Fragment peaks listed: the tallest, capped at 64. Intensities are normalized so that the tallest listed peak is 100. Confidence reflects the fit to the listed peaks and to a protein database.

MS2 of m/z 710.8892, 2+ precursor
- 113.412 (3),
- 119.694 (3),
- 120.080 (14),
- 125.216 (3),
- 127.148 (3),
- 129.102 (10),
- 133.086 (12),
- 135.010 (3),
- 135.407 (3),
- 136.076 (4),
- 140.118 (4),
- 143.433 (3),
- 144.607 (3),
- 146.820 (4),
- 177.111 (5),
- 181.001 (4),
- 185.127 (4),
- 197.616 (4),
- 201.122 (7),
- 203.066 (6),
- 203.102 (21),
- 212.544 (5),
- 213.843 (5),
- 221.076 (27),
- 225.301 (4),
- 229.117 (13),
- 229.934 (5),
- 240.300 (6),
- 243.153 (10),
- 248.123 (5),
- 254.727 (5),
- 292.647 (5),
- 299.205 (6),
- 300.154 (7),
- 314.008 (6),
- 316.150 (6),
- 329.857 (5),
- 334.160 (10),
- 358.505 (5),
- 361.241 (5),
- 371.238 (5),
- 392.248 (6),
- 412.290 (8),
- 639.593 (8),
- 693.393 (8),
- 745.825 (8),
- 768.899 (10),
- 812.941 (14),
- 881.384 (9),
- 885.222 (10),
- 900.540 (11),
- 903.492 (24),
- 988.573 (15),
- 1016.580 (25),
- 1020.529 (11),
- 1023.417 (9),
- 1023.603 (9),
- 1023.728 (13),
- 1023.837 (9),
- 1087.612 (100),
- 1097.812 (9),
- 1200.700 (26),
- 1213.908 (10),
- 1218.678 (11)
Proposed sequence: GKILTFDQLALDS (prob. 99%)
Modifications: none
Calculated monoisotopic mass: 1419.7609 Da
Precursor mass error: +2.0 ppm
Cleavages seen: 6 of 12
Protein: Large ribosomal subunit protein eL18 (RPL18, Q5E973)
Organism: Bos taurus
Neutral mass: 1419.764 Da
Order not fixed by the main ion series: G1-I3, T5-Q8, D12-S13
Peak assignments: imm. F = 120.080; y2-H2O = 203.066; y2 = 221.076; b3 = 299.205; internal ALD = 300.154; y3-H2O = 316.150; y3 = 334.160; b4 = 412.290; b8 = 903.492; a9 = 988.573; b9 = 1016.580; b10 = 1087.612; b11 = 1200.700

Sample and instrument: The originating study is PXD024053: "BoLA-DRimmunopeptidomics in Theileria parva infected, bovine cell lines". The sample derives from Bos taurus. There was no protease digestion in this experiment.